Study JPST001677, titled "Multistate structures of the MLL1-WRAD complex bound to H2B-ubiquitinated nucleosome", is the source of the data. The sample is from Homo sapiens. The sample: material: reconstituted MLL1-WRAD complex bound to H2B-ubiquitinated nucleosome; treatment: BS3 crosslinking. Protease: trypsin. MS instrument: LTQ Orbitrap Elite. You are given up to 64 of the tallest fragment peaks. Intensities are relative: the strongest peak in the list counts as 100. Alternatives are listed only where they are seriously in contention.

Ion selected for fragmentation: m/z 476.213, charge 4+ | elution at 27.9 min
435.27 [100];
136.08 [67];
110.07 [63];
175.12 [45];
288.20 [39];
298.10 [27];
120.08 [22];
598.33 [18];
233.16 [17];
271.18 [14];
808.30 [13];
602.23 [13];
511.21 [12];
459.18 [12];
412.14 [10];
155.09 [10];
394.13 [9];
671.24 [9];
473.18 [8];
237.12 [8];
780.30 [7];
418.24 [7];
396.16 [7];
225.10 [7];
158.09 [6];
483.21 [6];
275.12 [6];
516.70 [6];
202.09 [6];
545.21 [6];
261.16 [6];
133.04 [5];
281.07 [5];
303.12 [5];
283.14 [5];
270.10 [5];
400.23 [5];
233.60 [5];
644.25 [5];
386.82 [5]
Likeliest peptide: HC(+57.02)NVC(+57.02)HHSGNTYFLR, high
Modified residues: carbamidomethylation on C2 and carbamidomethylation on C5
Calculated monoisotopic mass: 1900.8210 Da
Matched intensity: 89%
Bonds covered: 13 of 14
From protein: Set1/Ash2 histone methyltransferase complex subunit ASH2 (ASH2L, Q9UBL3)
Location: 146-160
Protein's organism: Homo sapiens
Neutral mass: 1900.823 Da
Cleavage: one end was not made by the enzyme
Order taken from the database: H1-C2
Labelled peaks: y3+ 435.27 | immonium Y 136.08 | immonium H 110.07 | y1+ 175.12 | y2+ 288.20 | b2+ 298.10 | immonium F 120.08 | y4+ 598.33 | int. FL-CO 233.16 | y2-NH3+ 271.18 | b6+ 808.30 | b10++ 602.23 | b4+ 511.21 | b3+ 412.14 | b3-H2O+ 394.13 | b5+ 671.24 | b7++ 473.18 | a6+ 780.30 | y3-NH3+ 418.24 | int. HSGN 396.16 | int. HS 225.10 | y1-NH3+ 158.09 | a4+ 483.21 | int. HH 275.12 | b8++ 516.70 | b9++ 545.21 | int. FL 261.16 | immonium C(cam) 133.04 | b6+++ 270.10